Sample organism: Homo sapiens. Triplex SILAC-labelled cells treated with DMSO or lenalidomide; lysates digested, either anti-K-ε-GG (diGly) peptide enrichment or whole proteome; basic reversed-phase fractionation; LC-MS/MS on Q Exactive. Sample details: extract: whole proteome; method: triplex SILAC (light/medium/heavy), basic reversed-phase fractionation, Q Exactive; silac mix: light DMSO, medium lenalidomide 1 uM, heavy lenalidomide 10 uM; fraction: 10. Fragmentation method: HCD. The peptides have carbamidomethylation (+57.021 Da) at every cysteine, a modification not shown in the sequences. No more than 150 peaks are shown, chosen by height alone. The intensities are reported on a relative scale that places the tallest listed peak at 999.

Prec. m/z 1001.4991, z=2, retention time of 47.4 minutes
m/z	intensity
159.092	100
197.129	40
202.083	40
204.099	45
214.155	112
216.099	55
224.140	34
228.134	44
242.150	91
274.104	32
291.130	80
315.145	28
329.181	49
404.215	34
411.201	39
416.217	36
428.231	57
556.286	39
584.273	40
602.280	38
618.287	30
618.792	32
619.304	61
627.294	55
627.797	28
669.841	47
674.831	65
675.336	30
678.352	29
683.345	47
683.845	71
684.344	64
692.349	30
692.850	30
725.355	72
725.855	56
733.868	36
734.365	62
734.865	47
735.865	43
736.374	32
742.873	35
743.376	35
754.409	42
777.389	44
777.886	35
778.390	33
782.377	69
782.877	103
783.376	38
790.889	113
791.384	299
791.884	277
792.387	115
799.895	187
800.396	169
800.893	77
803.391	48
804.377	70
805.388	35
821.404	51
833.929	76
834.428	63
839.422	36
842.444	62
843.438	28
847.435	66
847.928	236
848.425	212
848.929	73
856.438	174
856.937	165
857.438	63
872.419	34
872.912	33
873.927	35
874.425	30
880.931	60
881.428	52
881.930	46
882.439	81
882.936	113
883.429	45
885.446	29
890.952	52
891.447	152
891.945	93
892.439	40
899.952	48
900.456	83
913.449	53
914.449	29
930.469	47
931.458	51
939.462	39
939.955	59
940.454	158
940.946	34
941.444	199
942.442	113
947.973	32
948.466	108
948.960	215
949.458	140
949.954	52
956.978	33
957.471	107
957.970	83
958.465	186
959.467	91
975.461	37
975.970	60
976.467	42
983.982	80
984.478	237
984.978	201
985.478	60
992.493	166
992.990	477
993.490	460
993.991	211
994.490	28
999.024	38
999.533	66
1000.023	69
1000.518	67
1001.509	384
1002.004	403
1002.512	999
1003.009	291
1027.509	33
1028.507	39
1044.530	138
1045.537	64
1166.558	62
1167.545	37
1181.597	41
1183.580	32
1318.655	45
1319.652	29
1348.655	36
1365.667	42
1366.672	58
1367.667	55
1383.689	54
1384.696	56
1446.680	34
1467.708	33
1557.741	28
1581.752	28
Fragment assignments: 204.10 y2, 291.13 y3, 404.22 y4, 619.30 y6, 1044.53 y10, 1181.60 y11, 1318.66 y12, 880.93 y15(2+), 242.15 b2, 428.23 b3, 556.29 b4, 821.40 b6, 958.47 b7, 1183.58 b9, 1383.69 b11, 692.35 b11(2+), 742.87 b12(2+), 799.90 b13(2+), 856.44 b14(2+), 899.95 b15(2+), 956.98 b16(2+), 274.10 y3-17, 602.28 y6-17, 1027.51 y10-17, 1557.74 y14-17, 872.42 y15-17(2+), 224.14 b2-18, 411.20 b3-17, 803.39 b6-18, 804.38 b6-17, 940.45 b7-18, 941.44 b7-17, 1166.56 b9-17, 627.29 b10-17(2+), 1365.67 b11-18, 1366.67 b11-17, 683.35 b11-18(2+), 683.85 b11-17(2+), 1467.71 b12-17, 733.87 b12-18(2+), 734.37 b12-17(2+), 1581.75 b13-17, 790.89 b13-18(2+), 791.38 b13-17(2+), 847.44 b14-18(2+), 847.93 b14-17(2+), 890.95 b15-18(2+), 891.45 b15-17(2+), 947.97 b16-18(2+), 948.47 b16-17(2+), 214.16 a2, 930.47 a7, 992.49 p-18(2+), 992.99 p-17(2+), 202.08 internal-SN, 216.10 internal-QS, 228.13 internal-NL, 315.15 internal-WQ, 329.18 internal-QSI, 416.22 internal-SITN, 159.09 Imm-W, 627.80 b10-17(2+)+i, 684.34 b11-17(2+)+i, 692.85 b11(2+)+i, 734.87 b12-17(2+)+i, 743.38 b12(2+)+i, 791.88 b13-17(2+)+i, 792.39 b13-17(2+)+2i, 800.40 b13(2+)+i, 800.89 b13(2+)+2i, 848.43 b14-17(2+)+i, 848.93 b14-17(2+)+2i, 856.94 b14(2+)+i, 857.44 b14(2+)+2i, 881.43 y15(2+)+i, 881.93 y15(2+)+2i, 882.44 y15(2+)+3i, 891.95 b15-17(2+)+i, 892.44 b15-17(2+)+2i, 900.46 b15(2+)+i, 942.44 b7-17+i, 948.96 b16-17(2+)+i, 949.46 b16-17(2+)+2i, 949.95 b16-17(2+)+3i, 959.47 b7+i, 993.49 p-17(2+)+i, 993.99 p-17(2+)+2i, 994.49 p-17(2+)+3i, 1028.51 y10-17+i, 1045.54 y10+i, 1319.65 y12+i, 1367.67 b11-17+i, 1384.70 b11+i
Proposed sequence: QLWQQHHPQSITNLSNA 99%
PTMs: none; Molecular formula: C87H132N28O27; Precursor mass error: +1.0 ppm; Protein's organism: Homo sapiens